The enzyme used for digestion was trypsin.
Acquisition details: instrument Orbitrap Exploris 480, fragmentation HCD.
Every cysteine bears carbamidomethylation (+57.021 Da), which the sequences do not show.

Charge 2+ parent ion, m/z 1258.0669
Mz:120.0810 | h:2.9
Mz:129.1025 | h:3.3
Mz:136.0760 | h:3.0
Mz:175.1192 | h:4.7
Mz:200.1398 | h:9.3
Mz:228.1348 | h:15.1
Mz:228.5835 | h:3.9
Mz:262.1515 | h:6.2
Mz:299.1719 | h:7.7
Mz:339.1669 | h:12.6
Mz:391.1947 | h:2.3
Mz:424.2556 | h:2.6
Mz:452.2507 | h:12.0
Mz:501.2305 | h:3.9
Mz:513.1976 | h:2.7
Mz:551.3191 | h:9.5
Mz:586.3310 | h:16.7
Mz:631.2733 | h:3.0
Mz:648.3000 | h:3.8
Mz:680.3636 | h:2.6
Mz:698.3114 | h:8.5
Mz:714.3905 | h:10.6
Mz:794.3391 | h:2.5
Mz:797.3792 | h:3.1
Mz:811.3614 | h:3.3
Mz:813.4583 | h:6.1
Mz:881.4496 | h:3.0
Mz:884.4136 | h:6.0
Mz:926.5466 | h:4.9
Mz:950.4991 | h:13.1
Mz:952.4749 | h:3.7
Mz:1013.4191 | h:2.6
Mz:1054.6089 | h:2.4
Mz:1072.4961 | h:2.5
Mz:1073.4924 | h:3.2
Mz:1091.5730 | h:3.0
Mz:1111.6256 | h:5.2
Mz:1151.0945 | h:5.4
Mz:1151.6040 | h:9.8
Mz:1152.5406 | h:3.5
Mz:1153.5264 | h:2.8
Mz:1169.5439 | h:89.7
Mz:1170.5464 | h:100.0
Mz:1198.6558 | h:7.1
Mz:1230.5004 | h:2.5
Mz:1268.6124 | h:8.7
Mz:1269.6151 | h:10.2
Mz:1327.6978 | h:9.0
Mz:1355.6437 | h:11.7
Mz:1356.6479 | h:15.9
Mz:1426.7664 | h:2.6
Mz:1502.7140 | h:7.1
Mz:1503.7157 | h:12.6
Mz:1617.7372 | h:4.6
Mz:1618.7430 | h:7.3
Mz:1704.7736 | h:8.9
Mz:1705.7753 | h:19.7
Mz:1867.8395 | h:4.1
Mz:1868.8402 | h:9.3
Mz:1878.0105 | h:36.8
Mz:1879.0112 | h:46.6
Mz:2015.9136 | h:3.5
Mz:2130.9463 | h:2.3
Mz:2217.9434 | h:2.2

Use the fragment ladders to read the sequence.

Precursor m/z = 1258.0669, charge = 2+, neutral mass = 2514.119 Da.

y ladder (C-terminus first), start = water + proton (19.018):
y1 175.1192: +156.1014 = R
y2 262.1515: +87.0323 = S
y3 391.1947: +129.0432 = E
y ion 698.3114: +307.1167 = perhaps C(+57.02) + F (order unknown)
y ion 797.3792: +99.0678 = V
y ion 884.4136: +87.0344 = S
y ion 1072.4961: +188.0825 = perhaps S + T (order unknown)
y ion 1169.5439: +97.0478 = P
y ion 1268.6124: +99.0685 = V
y ion 1355.6437: +87.0313 = S
y ion 1502.7140: +147.0703 = F
y ion 1617.7372: +115.0232 = D
y ion 1704.7736: +87.0364 = S
y ion 1867.8395: +163.0659 = Y
From the final y ion to the whole peptide (MH+): 647.29 = a gap of unknown composition

b ions in order from the N-terminus, measured from a proton (1.007):
b2 228.1348: +227.1275 = perhaps A + R, or L/I + N, or Q + V (order unknown)
b3 299.1719: +71.0371 = A
b5 501.2305: +202.0586 = perhaps A + M, or D + S (order unknown)
b6 648.3000: +147.0695 = F
b7 811.3614: +163.0614 = Y
b9 1013.4191: +202.0577 = perhaps A + M, or D + S (order unknown)

So far the sequence reads {227.1275}A{202.0586}FYSDFSVP{188.0825}SV{307.1167}ESR, with masses in place of the unread parts.

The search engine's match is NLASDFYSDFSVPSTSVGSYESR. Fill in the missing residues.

227.1275 = NL (calculated 227.127)
202.0586 = SD (calculated 202.059)
188.0825 = ST (calculated 188.080)
307.1167 = GSY (calculated 307.117)
The whole peptide comes to 2514.119 Da, against 2514.119 measured.

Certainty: confident, 99%
Marked peaks: 175.1192 [y1+]; 262.1515 [y2+]; 391.1947 [y3+]; 698.3114 [y6+]; 797.3792 [y7+]; 884.4136 [y8+]; 1072.4961 [y10+]; 1169.5439 [y11+]; 1268.6124 [y12+]; 1355.6437 [y13+]; 1502.7140 [y14+]; 1617.7372 [y15+]; 1704.7736 [y16+]; 1867.8395 [y17+]; 228.1348 [b2+]; 299.1719 [b3+]; 501.2305 [b5+]; 648.3000 [b6+]; 811.3614 [b7+]; 1013.4191 [b9+]; 631.2733 [b6-NH3+]; 794.3391 [b7-NH3+]; 1230.5004 [b11-NH3+]; 200.1398 [a2+]; 513.1976 [int(SDFY)]; 120.0810 [imm(F)]; 136.0760 [imm(Y)]; 1073.4924 [y10+ 13C]; 1170.5464 [y11+ 13C]; 1269.6151 [y12+ 13C]; 1356.6479 [y13+ 13C]; 1503.7157 [y14+ 13C]; 1618.7430 [y15+ 13C]